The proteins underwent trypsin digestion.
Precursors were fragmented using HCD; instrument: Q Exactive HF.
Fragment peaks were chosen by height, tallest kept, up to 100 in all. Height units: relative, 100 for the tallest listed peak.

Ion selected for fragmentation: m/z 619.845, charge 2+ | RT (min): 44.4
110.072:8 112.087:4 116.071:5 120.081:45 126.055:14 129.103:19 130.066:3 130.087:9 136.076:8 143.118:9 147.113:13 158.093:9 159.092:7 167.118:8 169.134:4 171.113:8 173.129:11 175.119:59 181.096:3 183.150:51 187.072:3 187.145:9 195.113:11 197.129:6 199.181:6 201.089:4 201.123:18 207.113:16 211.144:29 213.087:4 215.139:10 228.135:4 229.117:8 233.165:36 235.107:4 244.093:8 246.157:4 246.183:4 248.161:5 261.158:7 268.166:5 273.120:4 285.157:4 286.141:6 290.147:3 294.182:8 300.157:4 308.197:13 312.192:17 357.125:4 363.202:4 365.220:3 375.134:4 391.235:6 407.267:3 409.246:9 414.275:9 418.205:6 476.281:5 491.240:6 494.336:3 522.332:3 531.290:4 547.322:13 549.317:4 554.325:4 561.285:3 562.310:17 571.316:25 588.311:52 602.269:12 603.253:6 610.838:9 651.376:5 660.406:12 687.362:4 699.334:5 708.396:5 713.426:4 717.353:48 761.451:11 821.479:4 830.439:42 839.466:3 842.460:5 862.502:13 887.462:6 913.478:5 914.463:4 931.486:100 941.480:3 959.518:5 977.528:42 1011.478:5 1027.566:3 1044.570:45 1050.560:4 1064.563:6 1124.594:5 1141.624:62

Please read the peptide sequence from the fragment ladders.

The uncharged mass of the precursor at m/z 619.845 (2+) is 1237.675 Da.

From a start of water plus a proton (19.018), the y ions read from the C-terminal end:
y1 175.119: +156.101 = R
y2 290.147: +115.028 = D
y3 418.205: +128.058 = Q
y4 531.290: +113.085 = L/I
y5 588.311: +57.021 = G
y6 717.353: +129.042 = E
y7 830.439: +113.086 = L/I
y8 931.486: +101.047 = T
y9 1044.570: +113.084 = L/I
y10 1141.624: +97.054 = P
How far from the last y ion to MH+? 97.06 = P

Reading from the N-terminal end, the b series starts at a proton (1.007):
b2 195.113: +194.106 = maybe P + P
b3 308.197: +113.084 = L/I
b4 409.246: +101.049 = T
b5 522.332: +113.086 = L/I
b6 651.376: +129.044 = E
b7 708.396: +57.020 = G
b8 821.479: +113.083 = L/I
b10 1064.563: +243.084 = possibly D + Q, or E + N, or G + W (order not shown)
From: last b ion; to: whole peptide (MH+ - H2O); difference: 156.11 = R

PPLTLEGIQDR matches; calculated mass 1237.667 Da. These steps cannot tell L from I.

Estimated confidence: 0.99
Interpreted peaks:
112.087,imm(R-NH3)
143.118,internal GI-CO
158.093,y1-NH3
167.118,a2
171.113,internal GI
175.119,y1
183.150,internal PL-CO
187.072,internal EG
187.145,internal LT-CO
195.113,b2
197.129,internal LT-H2O
211.144,internal PL
215.139,internal LT
244.093,internal QD
273.120,y2-NH3
290.147,y2
294.182,internal PLT-H2O
300.157,internal LEG
308.197,b3
312.192,internal PLT
391.235,b4-H2O
409.246,b4
418.205,y3
494.336,a5
522.332,b5
531.290,y4
562.310,y10-H2O++
571.316,y10++
588.311,y5
610.838,parent-H2O++
651.376,b6
708.396,b7
717.353,y6
821.479,b8
830.439,y7
913.478,y8-H2O
914.463,y8-NH3
931.486,y8
1044.570,y9
1064.563,b10
1124.594,y10-NH3
1141.624,y10